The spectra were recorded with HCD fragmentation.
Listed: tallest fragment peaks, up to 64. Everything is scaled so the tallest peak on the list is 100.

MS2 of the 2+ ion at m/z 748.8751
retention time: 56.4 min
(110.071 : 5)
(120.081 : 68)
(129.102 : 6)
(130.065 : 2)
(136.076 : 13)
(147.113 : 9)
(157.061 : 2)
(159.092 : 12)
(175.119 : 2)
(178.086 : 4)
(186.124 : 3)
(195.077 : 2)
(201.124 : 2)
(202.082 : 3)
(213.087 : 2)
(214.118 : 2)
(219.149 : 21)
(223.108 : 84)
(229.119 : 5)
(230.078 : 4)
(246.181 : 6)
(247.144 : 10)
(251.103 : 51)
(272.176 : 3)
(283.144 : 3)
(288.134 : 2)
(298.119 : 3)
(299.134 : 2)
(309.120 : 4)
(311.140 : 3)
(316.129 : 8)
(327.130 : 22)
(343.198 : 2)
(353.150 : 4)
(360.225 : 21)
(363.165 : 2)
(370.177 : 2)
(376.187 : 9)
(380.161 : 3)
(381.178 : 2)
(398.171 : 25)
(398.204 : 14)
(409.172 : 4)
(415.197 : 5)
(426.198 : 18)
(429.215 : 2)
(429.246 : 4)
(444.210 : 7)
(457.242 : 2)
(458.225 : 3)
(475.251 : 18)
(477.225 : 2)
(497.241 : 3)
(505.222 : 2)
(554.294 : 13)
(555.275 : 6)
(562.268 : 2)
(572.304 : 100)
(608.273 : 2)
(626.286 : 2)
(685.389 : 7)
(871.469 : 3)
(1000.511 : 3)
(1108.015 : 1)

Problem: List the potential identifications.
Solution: SYFVEWIPN[Deamidated]NVK 0.95; SYFVEWIPNN[Deamidated]VK 0.05
Positional isomers that this scan does not fully resolve.

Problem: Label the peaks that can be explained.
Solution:
immonium F: 120.08
y1-H2O: 129.10
immonium Y: 136.08
y1: 147.11
immonium W: 159.09
internal NV-CO: 186.12
internal VE-CO: 201.12
internal N[Deamidated]N-CO: 202.08
internal PN[Deamidated]: 213.09
internal NV: 214.12
internal FV-CO: 219.15
a2: 223.11
internal VE: 229.12
internal N[Deamidated]N: 230.08
y2: 246.18
internal FV: 247.14
b2: 251.10
internal YF-CO: 283.14
internal EW-CO: 288.13
internal EW-H2O: 298.12
internal YF: 311.14
internal EW: 316.13
internal PN[Deamidated]N: 327.13
y6++: 343.20
y3: 360.23
a3: 370.18
internal FVE: 376.19
b3-H2O: 380.16
b3: 398.17
internal VEW: 415.20
internal PN[Deamidated]NV: 426.20
internal EWI: 429.22
y4-H2O: 457.24
y4-NH3: 458.23
y4: 475.25
b4: 497.24
y5-NH3: 555.28
internal FVEW: 562.27
y5: 572.30
b5-H2O: 608.27
b5: 626.29
y6: 685.39
y7: 871.47
y8: 1000.51

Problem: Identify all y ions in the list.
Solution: y1, y2, y3, y4, y5, y6, y7 and y8.